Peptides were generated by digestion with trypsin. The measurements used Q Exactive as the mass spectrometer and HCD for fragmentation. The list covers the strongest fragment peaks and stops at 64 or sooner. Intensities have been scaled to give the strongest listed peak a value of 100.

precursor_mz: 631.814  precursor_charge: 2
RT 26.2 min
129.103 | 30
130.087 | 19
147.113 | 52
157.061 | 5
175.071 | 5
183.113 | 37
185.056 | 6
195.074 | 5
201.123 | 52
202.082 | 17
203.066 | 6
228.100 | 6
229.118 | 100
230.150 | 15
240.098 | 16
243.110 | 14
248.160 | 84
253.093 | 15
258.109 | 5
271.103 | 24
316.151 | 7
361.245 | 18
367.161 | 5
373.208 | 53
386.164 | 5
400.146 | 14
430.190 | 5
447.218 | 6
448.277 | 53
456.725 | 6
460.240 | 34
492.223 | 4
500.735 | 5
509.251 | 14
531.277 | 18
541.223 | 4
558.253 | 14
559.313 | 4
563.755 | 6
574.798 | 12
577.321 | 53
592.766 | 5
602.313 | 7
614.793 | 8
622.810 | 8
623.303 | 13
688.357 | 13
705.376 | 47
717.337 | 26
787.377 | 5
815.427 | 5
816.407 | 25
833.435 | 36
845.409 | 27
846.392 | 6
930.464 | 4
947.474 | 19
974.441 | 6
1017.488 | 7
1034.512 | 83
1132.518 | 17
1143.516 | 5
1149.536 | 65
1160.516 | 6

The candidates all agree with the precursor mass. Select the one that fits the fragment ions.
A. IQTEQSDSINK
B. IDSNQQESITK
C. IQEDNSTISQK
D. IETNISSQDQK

Candidate B, IDSNQQESITK. Matched b and y ions stand at 2 for A, 14 for B, 2 for C and 2 for D.

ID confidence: 99%
Ions assigned:
129.103  y1-18
130.087  y1-17
147.113  y1
175.071  DS-28 internal
185.056  DS-18 internal
201.123  a2
202.082  SN internal
203.066  DS internal
229.118  b2
230.150  y2-18
240.098  QE-18 internal
243.110  NQ internal
248.160  y2
258.109  QE internal
316.151  b3
361.245  y3
386.164  QQE internal
430.190  b4
448.277  y4
509.251  y9-17(2+)
541.223  b5-17
558.253  b5
559.313  y5-18
577.321  y5
622.810  precursor-18(2+)
623.303  precursor-17(2+)
688.357  y6-17
705.376  y6
815.427  y7-18
816.407  y7-17
833.435  y7
947.474  y8
1017.488  y9-17
1034.512  y9
1132.518  y10-17
1149.536  y10